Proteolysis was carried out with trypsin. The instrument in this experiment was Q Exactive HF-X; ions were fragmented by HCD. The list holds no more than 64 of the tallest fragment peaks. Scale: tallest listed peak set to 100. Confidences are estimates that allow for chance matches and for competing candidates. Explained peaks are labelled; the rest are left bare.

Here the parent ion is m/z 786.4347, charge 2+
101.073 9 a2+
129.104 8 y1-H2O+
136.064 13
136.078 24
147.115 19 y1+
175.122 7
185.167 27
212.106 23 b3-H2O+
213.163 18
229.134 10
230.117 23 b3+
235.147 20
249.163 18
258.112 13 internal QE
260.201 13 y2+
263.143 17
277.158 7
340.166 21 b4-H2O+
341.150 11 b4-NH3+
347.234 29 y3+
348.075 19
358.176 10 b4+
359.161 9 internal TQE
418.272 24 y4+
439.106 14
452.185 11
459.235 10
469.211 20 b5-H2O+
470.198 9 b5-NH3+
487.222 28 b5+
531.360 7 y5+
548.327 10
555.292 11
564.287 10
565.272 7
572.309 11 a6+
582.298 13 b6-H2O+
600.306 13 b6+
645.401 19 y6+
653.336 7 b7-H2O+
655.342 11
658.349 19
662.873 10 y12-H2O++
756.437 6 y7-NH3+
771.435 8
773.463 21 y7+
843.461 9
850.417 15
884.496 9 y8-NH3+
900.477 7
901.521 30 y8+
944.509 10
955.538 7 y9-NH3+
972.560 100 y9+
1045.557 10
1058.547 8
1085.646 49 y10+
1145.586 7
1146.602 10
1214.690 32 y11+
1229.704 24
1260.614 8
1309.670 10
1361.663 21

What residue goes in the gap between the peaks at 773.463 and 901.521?
The gap amounts to 128.058; the matching residue is glutamine (Q) at residue mass 128.059.

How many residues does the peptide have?
Number of residues: 15.

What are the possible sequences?
AGTQEIAQQNLASLK, probability 0.99
Likely co-fragmented peptide: IVTDSSAELGPDEIK [z=2] - b2+ = 213.163, y6+ = 658.349, y7+ = 771.435, y8+ = 900.477, y10+ = 1058.547, y11+ = 1145.586, y12+ = 1260.614, y13+ = 1361.663